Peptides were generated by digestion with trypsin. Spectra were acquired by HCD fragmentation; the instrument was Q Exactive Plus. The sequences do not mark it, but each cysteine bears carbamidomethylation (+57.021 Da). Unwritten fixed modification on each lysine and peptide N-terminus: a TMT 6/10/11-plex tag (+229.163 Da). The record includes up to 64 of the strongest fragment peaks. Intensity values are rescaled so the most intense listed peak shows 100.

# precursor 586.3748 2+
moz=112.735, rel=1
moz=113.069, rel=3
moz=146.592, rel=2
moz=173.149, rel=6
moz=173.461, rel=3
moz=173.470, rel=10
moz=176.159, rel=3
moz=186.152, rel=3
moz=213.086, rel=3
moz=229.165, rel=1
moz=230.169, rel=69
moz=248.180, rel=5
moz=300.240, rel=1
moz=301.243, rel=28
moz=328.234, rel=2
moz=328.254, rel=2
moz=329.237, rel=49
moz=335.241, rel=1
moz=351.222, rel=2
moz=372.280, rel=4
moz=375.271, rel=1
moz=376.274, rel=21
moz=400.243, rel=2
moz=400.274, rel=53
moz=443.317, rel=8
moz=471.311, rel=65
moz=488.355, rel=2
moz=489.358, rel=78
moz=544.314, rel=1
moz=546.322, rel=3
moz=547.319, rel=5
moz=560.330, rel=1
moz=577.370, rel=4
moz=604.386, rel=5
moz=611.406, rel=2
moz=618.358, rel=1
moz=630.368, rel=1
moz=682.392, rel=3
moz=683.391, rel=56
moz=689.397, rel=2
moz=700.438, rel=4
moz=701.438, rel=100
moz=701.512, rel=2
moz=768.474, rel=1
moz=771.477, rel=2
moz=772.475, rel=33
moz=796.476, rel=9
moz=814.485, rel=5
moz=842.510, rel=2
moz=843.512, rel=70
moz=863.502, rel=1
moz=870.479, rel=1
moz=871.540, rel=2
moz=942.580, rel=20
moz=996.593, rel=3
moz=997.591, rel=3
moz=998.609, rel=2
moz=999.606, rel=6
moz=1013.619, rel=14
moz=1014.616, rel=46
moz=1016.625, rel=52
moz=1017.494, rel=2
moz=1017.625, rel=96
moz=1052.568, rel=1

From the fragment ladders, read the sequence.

Precursor record: m/z 586.3748 | charge 2+ | neutral mass 1170.735 Da.

y series, C-terminal residue first, counted from water plus a proton (19.018):
y1 376.274: +357.256 = K(+229.16)
y2 489.358: +113.084 = L/I
y3 604.386: +115.028 = D
y4 701.438: +97.052 = P
y5 772.475: +71.037 = A
y6 843.512: +71.037 = A
Interval from the last y ion to the full peptide (MH+): 328.23 = V with the terminal +229.16

b series from the N-terminal end, starting value H+ (1.007):
b1 329.237: +328.230 = V with the terminal +229.16
b2 400.274: +71.037 = A
b3 471.311: +71.037 = A
b5 683.391: +212.080 = a gap that fits D + P (order open)
b6 796.476: +113.085 = L/I
Last b -> MH+ - H2O (whole peptide): 357.26 = K(+229.16)

The assignment is VAAPDLK, and calculation gives its mass as 1170.738 Da. The mass differences alone cannot distinguish L from I.

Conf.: 0.99
Peak assignments: 376.27 is y1, 489.36 is y2, 604.39 is y3, 701.44 is y4, 351.22 is y4 2+, 772.48 is y5, 843.51 is y6, 329.24 is b1, 400.27 is b2, 471.31 is b3, 683.39 is b5, 796.48 is b6, 301.24 is a1, 372.28 is a2, 443.32 is a3, 768.47 is a6, 577.37 is p-H2O 2+, 213.09 is int PD, 230.17 is intact tag